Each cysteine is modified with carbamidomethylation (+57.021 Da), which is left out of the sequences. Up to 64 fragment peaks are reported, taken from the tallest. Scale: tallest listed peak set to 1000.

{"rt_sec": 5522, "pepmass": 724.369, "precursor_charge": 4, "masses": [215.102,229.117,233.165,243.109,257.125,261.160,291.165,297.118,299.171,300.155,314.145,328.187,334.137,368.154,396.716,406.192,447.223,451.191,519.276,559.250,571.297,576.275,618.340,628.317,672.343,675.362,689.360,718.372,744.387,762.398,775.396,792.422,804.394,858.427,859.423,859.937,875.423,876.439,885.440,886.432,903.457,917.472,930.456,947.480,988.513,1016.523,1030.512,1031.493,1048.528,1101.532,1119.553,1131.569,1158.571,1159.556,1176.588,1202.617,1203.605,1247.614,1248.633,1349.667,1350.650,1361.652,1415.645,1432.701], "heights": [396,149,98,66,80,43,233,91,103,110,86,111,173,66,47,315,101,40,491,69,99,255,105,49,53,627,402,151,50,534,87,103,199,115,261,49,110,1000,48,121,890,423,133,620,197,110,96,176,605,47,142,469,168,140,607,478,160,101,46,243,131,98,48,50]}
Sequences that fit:
  DVIKDFGQIDAFIANAGATANSGVIDGSK (0.99)
Elemental formula: C126H200N34O44 | Monoisotopic mass: 2893.4458 Da | Protein match: L-xylulose reductase (SMACR_05842, A0A8S8ZL83) | Location: 97-125 | Precursor neutral mass: 2893.447 Da | Residues the ladder does not order: D1-V2, K4-F6, G27-K29
Peaks accounted for: 291.165 = y3, 406.192 = y4, 519.276 = y5, 618.340 = y6, 675.362 = y7, 762.398 = y8, 876.439 = y9, 947.480 = y10, 1048.528 = y11, 1119.553 = y12, 1176.588 = y13, 1247.614 = y14, 1361.652 = y15, 1432.701 = y16, 215.102 = b2, 328.187 = b3, 718.372 = b6, 775.396 = b7, 903.457 = b8, 1016.523 = b9, 1131.569 = b10, 1202.617 = b11, 1349.667 = b12, 859.937 = b16++, 744.387 = y8-H2O, 858.427 = y9-H2O, 859.423 = y9-NH3, 930.456 = y10-NH3, 1030.512 = y11-H2O, 1031.493 = y11-NH3, 1101.532 = y12-H2O, 1158.571 = y13-H2O, 1159.556 = y13-NH3, 672.343 = y15-H2O++, 885.440 = b8-H2O, 886.432 = b8-NH3, 229.117 = int ID, 233.165 = int FI-CO, 243.109 = int NAG, 257.125 = int ANA, 261.160 = int FI, 299.171 = int GQI, 300.155 = int IDA, 314.145 = int ANAG, 334.137 = int DAF, 447.223 = int IDAF

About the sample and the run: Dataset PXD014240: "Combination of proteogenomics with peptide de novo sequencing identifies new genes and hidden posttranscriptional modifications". Sample from Sordaria macrospora. Recorded for this sample: strain: R19027 (wild type); genotype: wild type; genome: PRJNA391581; material: mycelium; time: 7 days; medium: BMM liquid medium; method: trypsin digestion, pH 8. For digestion, trypsin was used.